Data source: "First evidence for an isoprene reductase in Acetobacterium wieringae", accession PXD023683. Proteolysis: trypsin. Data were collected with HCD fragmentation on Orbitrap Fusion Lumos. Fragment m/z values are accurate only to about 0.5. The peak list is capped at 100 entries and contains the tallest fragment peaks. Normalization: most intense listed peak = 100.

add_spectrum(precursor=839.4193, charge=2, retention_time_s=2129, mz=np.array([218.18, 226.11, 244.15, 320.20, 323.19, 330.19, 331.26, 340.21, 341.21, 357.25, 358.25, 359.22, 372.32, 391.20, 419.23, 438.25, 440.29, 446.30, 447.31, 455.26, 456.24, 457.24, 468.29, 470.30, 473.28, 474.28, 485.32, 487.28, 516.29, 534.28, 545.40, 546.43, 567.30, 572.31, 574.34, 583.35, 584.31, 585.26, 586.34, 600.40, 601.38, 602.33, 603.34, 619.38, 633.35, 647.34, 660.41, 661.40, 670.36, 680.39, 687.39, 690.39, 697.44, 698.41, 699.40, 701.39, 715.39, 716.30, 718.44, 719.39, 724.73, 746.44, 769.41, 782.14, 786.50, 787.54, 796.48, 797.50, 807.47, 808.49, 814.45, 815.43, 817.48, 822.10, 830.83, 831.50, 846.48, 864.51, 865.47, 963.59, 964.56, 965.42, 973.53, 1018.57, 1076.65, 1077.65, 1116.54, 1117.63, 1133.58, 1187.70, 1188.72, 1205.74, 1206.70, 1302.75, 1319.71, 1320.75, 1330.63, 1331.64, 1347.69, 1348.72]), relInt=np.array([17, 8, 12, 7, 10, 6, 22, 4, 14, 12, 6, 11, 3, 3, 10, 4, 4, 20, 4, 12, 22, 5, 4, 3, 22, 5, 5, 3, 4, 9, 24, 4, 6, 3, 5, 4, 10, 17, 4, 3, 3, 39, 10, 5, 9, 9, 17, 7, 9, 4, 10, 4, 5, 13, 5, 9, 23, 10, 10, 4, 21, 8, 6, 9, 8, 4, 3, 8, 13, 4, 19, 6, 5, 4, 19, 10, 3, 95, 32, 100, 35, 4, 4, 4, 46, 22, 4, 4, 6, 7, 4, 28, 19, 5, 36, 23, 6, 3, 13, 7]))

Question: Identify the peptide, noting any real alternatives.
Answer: DDKNEIVGFDVDLAK
Probability: 0.99
Not ruled out: none close

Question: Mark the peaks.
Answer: y2 = 218.18; y4 = 446.30; y5 = 545.40; y6 = 660.41; y7 = 807.47; y8 = 864.51; y9 = 963.59; y10 = 1076.65; y11 = 1205.74; y12 = 1319.71; y13(2+) = 724.73; y14(2+) = 782.14; b3 = 359.22; b4 = 473.28; b5 = 602.33; b6 = 715.39; b7 = 814.45; b9 = 1018.57; b10 = 1133.58; b12 = 1347.69; y8-H2O = 846.48; y11-H2O = 1187.70; y12-NH3 = 1302.75; b3-H2O = 341.21; b4-H2O = 455.26; b4-NH3 = 456.24; b5-H2O = 584.31; b5-NH3 = 585.26; b6-H2O = 697.44; b6-NH3 = 698.41; b7-H2O = 796.48; b7-NH3 = 797.50; b10-NH3 = 1116.54; b12-NH3 = 1330.63; a5 = 574.34; a6 = 687.39; a7 = 786.50; y3 or a3 = 331.26; y4 isotope = 447.31; b4-NH3 isotope = 457.24; b4 isotope = 474.28; y5 isotope = 546.43; b5-NH3 isotope = 586.34; b5 isotope = 603.34; y6 isotope = 661.40; b6-NH3 isotope = 699.40; b6 isotope = 716.30; y7 isotope = 808.49; b7 isotope = 815.43; y8 isotope = 865.47; y9 isotope = 964.56; y10 isotope = 1077.65; y11 isotope = 1206.70; y12 isotope = 1320.75; b12-NH3 isotope = 1331.64; b12 isotope = 1348.72

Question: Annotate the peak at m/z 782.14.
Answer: The peak at m/z 782.14 belongs to y14(2+), i.e. the last 14 residues (DKNEIVGFDVDLAK), charge 2+.

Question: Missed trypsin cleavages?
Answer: Cleavage did not occur after K3; the total is 1.

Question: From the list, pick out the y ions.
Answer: y2, y4, y5, y6, y7, y8, y9, y10, y11, y12, y13 and y14.

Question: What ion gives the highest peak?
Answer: The peak at m/z 963.59 is the ion y9, which here means the last 9 residues (VGFDVDLAK), charge 1+.